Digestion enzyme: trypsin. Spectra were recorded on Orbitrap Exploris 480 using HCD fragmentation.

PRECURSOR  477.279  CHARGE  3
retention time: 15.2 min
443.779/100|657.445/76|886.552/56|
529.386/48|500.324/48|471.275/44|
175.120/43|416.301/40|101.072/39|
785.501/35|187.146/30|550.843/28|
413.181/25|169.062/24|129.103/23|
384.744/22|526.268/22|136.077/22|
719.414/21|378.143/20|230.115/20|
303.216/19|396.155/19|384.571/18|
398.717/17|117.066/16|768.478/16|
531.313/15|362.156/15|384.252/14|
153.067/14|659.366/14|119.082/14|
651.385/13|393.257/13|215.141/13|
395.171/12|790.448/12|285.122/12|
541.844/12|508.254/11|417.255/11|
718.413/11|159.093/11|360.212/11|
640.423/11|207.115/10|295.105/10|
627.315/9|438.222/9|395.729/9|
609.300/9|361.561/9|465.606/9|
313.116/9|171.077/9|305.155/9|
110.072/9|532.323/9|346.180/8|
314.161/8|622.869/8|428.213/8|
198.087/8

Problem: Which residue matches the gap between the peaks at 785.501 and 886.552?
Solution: The gap amounts to 101.051; the matching residue is threonine (T) at residue mass 101.048.

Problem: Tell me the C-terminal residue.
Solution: Arginine (R)

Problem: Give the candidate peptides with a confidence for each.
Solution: QGGSTITQQIIKR
Conf.: 99%

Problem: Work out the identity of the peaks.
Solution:
443.779  y(7)^2
657.445  y(5)
886.552  y(7)
529.386  y(4)
500.324  y(8)^2
471.275  p-H2O^3
175.120  y(1)
416.301  y(3)
101.072  a(1)
785.501  y(6)
187.146  TI-CO internal
550.843  y(9)^2
413.181  b(5)-H2O
169.062  b(2)-NH3
384.744  y(6)-NH3^2
526.268  b(6)-H2O
230.115  TQ internal
303.216  y(2)
768.478  y(6)-NH3
651.385  y(12)^2
393.257  y(6)^2
215.141  TI internal
541.844  y(9)-H2O^2
640.423  y(5)-NH3
627.315  b(7)-H2O
313.116  b(4)-NH3
622.869  y(11)^2

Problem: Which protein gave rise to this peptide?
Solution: Penicillin-binding protein (C3Y92_04585, A0A4P6HHR4, Solidesulfovibrio carbinolicus), residues 117 to 129.

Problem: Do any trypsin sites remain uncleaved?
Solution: 1, located after K12.

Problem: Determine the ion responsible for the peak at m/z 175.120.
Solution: Ion: y(1). m/z: 175.120. Corresponds to the last residue (R), charge 1+.